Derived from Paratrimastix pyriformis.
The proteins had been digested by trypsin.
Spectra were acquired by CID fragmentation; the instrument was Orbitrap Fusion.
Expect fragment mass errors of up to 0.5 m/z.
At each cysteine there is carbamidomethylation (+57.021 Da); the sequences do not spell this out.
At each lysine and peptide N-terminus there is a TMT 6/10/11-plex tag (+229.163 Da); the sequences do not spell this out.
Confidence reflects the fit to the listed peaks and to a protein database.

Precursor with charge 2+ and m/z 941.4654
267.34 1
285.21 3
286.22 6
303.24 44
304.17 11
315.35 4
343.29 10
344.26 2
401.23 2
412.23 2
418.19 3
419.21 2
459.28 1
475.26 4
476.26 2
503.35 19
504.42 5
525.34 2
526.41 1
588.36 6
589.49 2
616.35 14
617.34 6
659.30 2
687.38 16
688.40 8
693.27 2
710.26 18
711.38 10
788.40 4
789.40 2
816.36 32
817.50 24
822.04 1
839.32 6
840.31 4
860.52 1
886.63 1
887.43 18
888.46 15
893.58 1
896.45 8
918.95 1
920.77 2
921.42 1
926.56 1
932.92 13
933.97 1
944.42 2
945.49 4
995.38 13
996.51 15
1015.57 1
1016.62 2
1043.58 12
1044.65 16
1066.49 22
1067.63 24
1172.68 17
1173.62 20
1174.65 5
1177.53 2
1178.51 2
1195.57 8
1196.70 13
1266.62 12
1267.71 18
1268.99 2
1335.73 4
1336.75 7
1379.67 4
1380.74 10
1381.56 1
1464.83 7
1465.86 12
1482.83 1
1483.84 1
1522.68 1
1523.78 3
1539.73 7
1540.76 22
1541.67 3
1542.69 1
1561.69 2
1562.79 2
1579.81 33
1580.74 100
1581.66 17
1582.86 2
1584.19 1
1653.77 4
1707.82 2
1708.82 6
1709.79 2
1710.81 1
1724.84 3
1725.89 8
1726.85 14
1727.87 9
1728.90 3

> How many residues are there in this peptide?
14 residues long.

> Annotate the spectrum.
303.24 y2, 418.19 y3, 710.26 y5, 839.32 y6, 995.38 y8, 1066.49 y9, 1195.57 y10, 1266.62 y11, 1379.67 y12, 1539.73 y13, 343.29 b1, 503.35 b2, 616.35 b3, 687.38 b4, 816.36 b5, 887.43 b6, 944.42 b7, 1043.58 b8, 1172.68 b9, 1335.73 b10, 1464.83 b11, 1579.81 b12, 1707.82 b13, 285.21 y2-H2O, 286.22 y2-NH3, 693.27 y5-NH3, 1178.51 y10-NH3, 1561.69 b12-H2O, 315.35 a1, 475.26 a2, 588.36 a3, 788.40 a5, 504.42 b2 iso1, 617.34 b3 iso1, 688.40 b4 iso1, 711.38 y5 iso1, 840.31 y6 iso1

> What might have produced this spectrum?
LCLAEAGVEYEDQR
Conf.: 99%

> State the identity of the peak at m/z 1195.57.
The peak at m/z 1195.57 belongs to y10, i.e. the last 10 residues (EAGVEYEDQR), charge 1+.